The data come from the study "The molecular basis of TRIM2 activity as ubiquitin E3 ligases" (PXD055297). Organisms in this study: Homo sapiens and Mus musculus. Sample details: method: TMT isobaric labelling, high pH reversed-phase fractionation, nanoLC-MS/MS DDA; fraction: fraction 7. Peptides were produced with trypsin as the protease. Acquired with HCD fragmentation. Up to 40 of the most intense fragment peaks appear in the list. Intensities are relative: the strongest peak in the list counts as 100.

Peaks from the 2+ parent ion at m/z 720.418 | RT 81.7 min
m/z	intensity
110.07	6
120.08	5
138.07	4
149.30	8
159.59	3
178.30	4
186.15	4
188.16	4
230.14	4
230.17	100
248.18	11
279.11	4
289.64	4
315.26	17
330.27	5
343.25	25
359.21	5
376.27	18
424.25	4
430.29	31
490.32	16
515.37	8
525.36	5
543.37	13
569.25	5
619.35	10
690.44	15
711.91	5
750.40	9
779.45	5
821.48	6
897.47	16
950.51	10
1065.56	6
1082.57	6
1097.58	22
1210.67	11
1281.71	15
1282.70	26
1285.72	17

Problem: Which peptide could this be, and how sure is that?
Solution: {"[TMT6plex]-LSIFMENK[TMT6plex]": "99%"}

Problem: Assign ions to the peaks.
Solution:
- y1, 376.27
- y2, 490.32
- y3, 619.35
- y4, 750.40
- y5, 897.47
- y7, 1097.58
- b1, 343.25
- b2, 430.29
- b3, 543.37
- b4, 690.44
- b5, 821.48
- b6, 950.51
- b3-18, 525.36
- a1, 315.26
- a3, 515.37
- precursor-17^2, 711.91
- internal FM, 279.11
- Imm-F, 120.08
- cleaved tag, 230.17

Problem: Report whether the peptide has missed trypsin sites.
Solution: It has none.

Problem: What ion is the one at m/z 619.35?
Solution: m/z 619.35 is labelled y3, which refers to the last 3 residues (ENK), charge 1+.

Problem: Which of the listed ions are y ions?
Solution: y1, y2, y3, y4, y5 and y7.

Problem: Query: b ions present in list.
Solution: b1, b2, b3, b4, b5 and b6.